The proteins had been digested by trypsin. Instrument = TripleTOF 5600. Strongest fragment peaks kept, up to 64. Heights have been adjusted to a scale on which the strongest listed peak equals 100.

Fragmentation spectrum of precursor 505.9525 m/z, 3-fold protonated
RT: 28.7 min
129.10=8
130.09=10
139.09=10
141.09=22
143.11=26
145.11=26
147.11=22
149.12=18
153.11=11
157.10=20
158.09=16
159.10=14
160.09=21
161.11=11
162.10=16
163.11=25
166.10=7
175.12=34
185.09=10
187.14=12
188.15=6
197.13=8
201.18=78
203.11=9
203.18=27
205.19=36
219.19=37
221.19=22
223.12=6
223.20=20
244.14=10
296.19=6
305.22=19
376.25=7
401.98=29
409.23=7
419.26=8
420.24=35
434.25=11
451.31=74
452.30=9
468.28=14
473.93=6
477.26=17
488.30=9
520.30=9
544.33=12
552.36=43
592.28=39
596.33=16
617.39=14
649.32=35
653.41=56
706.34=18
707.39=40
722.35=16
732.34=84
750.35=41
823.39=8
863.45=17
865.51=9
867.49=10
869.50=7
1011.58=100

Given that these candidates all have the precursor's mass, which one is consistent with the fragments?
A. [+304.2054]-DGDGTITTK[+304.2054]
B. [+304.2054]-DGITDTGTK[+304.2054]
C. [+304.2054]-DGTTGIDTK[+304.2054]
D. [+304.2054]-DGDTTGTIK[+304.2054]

[+304.2054]-DGDGTITTK[+304.2054], listed as A. Matched b and y ions: 10 for A, 5 for B, 6 for C and 5 for D.

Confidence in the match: 0.99
Fragment ions: b5-H2O+ = 732.34, y1+ = 451.31, y3+ = 653.41, y2+ = 552.36, b5+ = 750.35, b3+ = 592.28, b4+ = 649.32, b1+ = 420.24, b6+ = 863.45, b2+ = 477.26, y7++ = 520.30